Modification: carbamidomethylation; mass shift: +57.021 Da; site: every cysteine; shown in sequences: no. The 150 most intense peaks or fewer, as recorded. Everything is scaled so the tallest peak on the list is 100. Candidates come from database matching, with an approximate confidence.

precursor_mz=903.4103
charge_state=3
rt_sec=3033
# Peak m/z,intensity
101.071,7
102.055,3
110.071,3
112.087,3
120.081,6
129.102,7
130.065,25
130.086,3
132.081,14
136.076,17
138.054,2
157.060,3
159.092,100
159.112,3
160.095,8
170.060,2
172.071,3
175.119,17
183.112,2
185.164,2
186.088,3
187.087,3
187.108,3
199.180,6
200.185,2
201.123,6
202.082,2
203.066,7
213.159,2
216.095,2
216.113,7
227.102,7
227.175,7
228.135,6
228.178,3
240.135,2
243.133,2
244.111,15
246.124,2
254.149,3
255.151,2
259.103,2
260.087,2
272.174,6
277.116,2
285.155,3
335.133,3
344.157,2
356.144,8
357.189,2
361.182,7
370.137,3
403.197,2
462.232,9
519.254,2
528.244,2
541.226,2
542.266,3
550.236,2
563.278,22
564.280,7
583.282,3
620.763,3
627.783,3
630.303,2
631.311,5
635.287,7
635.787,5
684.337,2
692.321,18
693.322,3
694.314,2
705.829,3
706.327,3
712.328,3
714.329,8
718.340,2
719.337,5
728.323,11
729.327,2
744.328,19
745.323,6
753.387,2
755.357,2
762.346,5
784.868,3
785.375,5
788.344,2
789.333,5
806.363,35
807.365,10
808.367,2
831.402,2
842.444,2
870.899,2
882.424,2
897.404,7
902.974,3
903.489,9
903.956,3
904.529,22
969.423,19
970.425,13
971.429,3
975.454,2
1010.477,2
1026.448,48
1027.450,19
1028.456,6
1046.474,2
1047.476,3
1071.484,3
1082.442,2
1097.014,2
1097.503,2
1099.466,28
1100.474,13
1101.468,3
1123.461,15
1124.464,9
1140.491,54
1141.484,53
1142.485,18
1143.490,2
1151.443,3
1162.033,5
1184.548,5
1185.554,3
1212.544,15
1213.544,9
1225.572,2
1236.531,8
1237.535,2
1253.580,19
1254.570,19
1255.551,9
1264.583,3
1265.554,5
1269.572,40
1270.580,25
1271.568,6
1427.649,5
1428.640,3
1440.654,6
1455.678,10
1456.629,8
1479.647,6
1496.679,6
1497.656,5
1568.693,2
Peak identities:
m/z 175.12: y1 +R
m/z 361.18: y3 +GE
m/z 462.23: y4 +T
m/z 563.28: y5 +T
m/z 692.32: y6 +E
m/z 806.36: y7 +N
m/z 969.42: y8 +Y
m/z 1026.45: y9 +G
m/z 1140.49: y10 +N
m/z 1253.58: y11 +L
m/z 1496.68: y13 +GW
m/z 203.07: b2 +SD
m/z 260.09: b3 +G
m/z 744.33: b7
m/z 1099.47: b10 +PEE
m/z 550.24: b10++
m/z 1212.54: b11 +I
m/z 1269.57: b12 +G
m/z 635.29: b12++
m/z 728.32: b13++ +W
m/z 784.87: b14++ +L
m/z 344.16: y3-NH3
m/z 789.33: y7-NH3
m/z 1123.46: y10-NH3
m/z 1479.65: y13-NH3
m/z 370.14: b4-H2O
m/z 1082.44: b10-NH3
m/z 541.23: b10-H2O++
m/z 1184.55: a11
m/z 897.40: p-H2O+++
m/z 172.07: int(NG)
m/z 186.09: int(GQ)
m/z 227.10: int(PE)
m/z 228.14: int(LN)
m/z 243.13: int(EI)
m/z 285.16: int(LNG)
m/z 335.13: int(NGY)
m/z 356.14: int(PEE)
m/z 357.19: int(EAR)
m/z 712.33: int(PEEIGW)
m/z 101.07: imm Q
m/z 102.06: imm E
m/z 112.09: imm R-NH3
m/z 136.08: imm Y
m/z 159.09: imm W
m/z 160.10: imm W 13C
m/z 564.28: y5 13C
m/z 635.79: b12++ 13C
m/z 693.32: y6 13C
m/z 785.38: b14++ 13C
m/z 807.37: y7 13C
m/z 808.37: y7 13C2
m/z 970.43: y8 13C
m/z 971.43: y8 13C2
m/z 1027.45: y9 13C
m/z 1028.46: y9 13C2
m/z 1100.47: b10 13C
m/z 1101.47: b10 13C2
m/z 1124.46: y10-NH3 13C
m/z 1185.55: a11 13C
m/z 1213.54: b11 13C
m/z 1270.58: b12 13C
Proposed peptides:
#1 SDGQEARPEEIGWLNGYNETTGER 99%
Modifications: none
Molecular formula: C113H170N34O44
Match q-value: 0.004
From protein: Phosphatidylinositol 3-kinase regulatory subunit alpha (PIK3R1, P27986)
Precursor neutral mass: 2707.209 Da
Cleavage: one end was not made by the enzyme

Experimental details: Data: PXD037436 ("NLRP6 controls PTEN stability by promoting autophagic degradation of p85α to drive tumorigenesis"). Source species: Homo sapiens. Conditions of this sample: treatment: Flag-p85α plasmid transfection; extract: anti-Flag immunoprecipitation, SDS-PAGE in-gel digest. The proteins underwent trypsin digestion. Instrument: Q Exactive (fragmentation by HCD).